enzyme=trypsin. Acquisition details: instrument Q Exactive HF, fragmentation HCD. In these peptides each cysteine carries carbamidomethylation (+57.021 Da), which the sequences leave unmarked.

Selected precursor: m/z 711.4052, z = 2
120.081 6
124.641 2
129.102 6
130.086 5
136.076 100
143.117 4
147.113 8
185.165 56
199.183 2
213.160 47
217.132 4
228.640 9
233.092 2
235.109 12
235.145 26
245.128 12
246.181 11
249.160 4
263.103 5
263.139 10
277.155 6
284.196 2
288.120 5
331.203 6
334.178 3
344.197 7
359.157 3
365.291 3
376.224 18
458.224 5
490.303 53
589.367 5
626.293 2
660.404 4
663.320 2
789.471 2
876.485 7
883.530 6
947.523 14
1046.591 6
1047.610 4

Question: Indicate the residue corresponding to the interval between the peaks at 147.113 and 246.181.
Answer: Gap: 99.068 | Match: valine (V) | Residue mass: 99.068

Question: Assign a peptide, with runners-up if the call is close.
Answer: VLYVASEAVPFVK (0.99)

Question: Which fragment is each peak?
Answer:
136.076: immonium Y
185.165: a2
490.303: y4
213.160: b2
235.145: internal YV-CO
376.224: b3
947.523: y9
245.128: internal PF
246.181: y2
263.139: internal YV
147.113: y1
344.197: internal VPF
876.485: y8
120.081: immonium F
277.155: internal LY
1046.591: y10
129.102: y1-H2O
288.120: internal ASE
130.086: y1-NH3
589.367: y5
249.160: internal LY-CO
217.132: internal PF-CO
660.404: y6
334.178: internal YVA
359.157: internal ASEA

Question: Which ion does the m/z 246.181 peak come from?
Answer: The signal at m/z 246.181 corresponds to y2, namely the last 2 residues (VK), charge 1+.

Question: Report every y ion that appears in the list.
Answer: y1, y2, y4, y5, y6, y8, y9 and y10.

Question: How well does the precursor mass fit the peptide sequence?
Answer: The deviation from the calculated m/z of 711.4056 is -0.5 ppm.

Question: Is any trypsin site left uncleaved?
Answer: The peptide contains none.